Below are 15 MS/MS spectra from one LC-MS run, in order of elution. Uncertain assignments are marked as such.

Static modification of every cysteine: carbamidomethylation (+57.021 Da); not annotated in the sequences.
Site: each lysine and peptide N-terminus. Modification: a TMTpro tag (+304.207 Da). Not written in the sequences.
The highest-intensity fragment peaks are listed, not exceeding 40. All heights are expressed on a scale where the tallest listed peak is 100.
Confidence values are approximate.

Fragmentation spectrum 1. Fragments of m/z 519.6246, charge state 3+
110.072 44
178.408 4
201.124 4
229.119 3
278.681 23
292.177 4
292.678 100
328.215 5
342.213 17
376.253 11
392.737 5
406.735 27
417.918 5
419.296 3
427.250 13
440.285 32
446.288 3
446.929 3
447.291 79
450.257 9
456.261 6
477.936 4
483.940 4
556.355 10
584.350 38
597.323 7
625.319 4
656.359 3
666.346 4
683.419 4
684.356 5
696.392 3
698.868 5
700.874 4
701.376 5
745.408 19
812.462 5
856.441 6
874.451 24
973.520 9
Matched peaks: nothing assigned
Rank 1: no peptide assigned

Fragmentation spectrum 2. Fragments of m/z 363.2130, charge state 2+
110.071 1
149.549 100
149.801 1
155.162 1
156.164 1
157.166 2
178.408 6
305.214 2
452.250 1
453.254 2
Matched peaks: nothing assigned
Rank 1: no peptide assigned

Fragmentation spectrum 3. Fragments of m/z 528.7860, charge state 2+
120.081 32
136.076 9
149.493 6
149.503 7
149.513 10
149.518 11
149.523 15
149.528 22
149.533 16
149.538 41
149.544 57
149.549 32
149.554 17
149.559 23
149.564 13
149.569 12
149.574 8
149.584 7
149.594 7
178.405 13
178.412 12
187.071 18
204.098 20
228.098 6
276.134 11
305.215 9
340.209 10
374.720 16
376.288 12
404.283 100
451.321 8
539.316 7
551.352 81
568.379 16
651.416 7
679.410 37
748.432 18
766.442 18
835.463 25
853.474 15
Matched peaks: nothing assigned
Rank 1: no reliable match

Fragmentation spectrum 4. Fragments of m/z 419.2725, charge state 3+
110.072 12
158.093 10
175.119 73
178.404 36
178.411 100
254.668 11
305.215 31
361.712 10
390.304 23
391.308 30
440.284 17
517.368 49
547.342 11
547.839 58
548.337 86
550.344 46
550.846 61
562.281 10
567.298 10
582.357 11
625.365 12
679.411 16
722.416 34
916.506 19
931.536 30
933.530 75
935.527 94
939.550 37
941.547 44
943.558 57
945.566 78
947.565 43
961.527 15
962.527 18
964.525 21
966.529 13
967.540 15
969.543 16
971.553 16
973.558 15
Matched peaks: nothing assigned
Rank 1: unidentified

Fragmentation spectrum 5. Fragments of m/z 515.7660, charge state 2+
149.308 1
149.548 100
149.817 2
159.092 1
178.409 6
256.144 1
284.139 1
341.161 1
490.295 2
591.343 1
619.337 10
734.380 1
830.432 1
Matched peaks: nothing assigned
Rank 1: unknown

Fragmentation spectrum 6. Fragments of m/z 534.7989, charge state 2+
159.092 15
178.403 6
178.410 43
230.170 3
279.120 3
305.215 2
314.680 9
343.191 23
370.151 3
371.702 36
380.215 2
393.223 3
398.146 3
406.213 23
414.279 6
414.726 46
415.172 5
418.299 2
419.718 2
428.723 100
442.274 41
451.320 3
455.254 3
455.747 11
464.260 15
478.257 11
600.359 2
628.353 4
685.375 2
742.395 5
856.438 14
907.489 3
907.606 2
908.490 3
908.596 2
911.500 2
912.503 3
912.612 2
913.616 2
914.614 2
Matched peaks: nothing assigned
Rank 1: no confident match

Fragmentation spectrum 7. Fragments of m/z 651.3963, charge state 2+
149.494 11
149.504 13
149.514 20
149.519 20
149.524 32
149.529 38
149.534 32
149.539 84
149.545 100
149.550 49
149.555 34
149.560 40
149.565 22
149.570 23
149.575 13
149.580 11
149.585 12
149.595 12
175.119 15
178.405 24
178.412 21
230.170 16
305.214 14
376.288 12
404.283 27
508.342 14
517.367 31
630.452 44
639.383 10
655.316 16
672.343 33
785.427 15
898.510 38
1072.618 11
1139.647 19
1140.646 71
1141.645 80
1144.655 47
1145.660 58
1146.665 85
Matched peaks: 175.119 is y1 +R, 672.343 is y6, 785.427 is y7 +L, 898.510 is y8 +L, 404.283 is b1 +V, 517.367 is b2 +L, 630.452 is b3 +L, 655.316 is y6-17, 376.288 is a1, 305.214 is tag ion
Rank 1: VLLPTGNQR
Certainty: 70%
Close rivals: none

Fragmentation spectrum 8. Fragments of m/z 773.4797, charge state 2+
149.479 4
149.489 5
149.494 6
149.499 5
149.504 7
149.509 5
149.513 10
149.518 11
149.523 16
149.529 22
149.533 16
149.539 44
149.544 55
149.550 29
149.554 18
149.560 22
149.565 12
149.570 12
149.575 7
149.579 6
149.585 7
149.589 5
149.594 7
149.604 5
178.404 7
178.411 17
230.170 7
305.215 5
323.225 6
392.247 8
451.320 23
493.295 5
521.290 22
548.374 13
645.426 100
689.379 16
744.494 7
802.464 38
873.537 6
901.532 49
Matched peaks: 451.320 is y1 +K, 548.374 is y2 +P, 645.426 is y3 +P, 744.494 is y4 +V, 392.247 is b1 +S, 521.290 is b2 +E, 689.379 is b4 +PA, 802.464 is b5 +L, 901.532 is b6 +V, 493.295 is a2, 873.537 is a6, 305.215 is tag ion
Rank 1: SEPALVPPK
Certainty: 98%
Close rivals: none
Mods: only the fixed ones

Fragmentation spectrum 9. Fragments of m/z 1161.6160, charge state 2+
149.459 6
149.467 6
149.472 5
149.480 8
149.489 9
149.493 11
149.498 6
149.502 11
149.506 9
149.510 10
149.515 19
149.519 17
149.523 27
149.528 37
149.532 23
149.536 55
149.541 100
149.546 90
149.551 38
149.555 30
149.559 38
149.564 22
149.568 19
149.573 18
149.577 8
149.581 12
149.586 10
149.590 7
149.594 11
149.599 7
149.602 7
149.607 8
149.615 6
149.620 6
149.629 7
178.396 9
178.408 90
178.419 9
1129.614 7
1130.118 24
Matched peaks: nothing assigned
Rank 1: no reliable match

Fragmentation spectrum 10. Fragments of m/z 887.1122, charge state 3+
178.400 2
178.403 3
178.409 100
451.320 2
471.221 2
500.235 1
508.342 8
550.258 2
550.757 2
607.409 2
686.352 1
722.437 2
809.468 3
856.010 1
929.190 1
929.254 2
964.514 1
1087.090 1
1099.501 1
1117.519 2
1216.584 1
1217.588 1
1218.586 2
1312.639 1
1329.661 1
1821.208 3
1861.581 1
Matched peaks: nothing assigned
Rank 1: no peptide assigned

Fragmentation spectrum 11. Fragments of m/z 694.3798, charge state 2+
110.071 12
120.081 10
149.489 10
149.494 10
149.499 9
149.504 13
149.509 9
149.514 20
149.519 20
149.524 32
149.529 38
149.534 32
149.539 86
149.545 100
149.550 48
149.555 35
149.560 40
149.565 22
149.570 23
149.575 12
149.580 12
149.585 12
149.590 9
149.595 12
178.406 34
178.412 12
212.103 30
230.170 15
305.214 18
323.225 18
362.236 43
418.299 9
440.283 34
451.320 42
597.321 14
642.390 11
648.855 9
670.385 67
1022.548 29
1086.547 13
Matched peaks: nothing assigned
Rank 1: not identified

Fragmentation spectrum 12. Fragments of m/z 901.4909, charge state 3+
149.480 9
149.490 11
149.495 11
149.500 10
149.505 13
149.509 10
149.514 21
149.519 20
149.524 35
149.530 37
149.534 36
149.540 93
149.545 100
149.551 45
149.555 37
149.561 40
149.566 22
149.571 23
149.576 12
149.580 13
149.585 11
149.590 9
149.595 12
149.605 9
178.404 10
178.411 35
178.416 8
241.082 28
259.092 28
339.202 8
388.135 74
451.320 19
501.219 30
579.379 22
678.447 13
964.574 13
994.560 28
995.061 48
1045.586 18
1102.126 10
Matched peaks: nothing assigned
Rank 1: none found

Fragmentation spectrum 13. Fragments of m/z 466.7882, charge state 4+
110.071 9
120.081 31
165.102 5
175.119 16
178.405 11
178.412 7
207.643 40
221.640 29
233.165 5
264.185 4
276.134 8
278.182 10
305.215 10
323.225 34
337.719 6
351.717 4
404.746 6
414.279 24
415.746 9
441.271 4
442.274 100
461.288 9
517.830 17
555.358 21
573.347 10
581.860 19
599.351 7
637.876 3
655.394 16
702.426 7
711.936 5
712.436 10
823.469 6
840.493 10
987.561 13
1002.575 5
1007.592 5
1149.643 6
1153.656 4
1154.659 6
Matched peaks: nothing assigned
Rank 1: not identified

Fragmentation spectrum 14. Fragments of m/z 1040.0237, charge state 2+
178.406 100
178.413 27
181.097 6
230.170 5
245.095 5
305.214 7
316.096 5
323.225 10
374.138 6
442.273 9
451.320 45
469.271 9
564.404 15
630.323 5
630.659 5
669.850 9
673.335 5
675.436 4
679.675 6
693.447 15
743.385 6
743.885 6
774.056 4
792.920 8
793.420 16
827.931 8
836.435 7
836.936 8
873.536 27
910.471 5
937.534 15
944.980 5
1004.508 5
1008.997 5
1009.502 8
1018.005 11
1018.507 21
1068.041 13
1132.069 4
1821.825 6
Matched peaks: nothing assigned
Rank 1: no peptide assigned

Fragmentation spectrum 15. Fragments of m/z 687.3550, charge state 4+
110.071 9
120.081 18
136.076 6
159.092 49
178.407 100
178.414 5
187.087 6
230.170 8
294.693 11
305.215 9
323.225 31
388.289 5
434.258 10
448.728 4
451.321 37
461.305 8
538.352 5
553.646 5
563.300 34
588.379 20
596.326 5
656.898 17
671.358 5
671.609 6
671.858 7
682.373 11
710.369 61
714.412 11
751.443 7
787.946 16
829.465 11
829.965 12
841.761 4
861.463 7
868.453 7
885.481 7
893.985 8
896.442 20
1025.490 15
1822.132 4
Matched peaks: nothing assigned
Rank 1: unidentified

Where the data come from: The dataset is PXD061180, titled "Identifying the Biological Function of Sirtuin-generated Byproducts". Species of origin: Homo sapiens. Experimental condition: strain: HCT116; material: cell lysate; extract: soluble fraction after 48-58 °C heat gradient; multiplexed treatments: water control, O-acetyl-ADP-ribose, ADP-ribose, nicotinamide, NAD, AMP (1 mM each). Protein digestion was performed with trypsin. The instrument was Orbitrap Fusion Lumos, and the fragmentation method was HCD.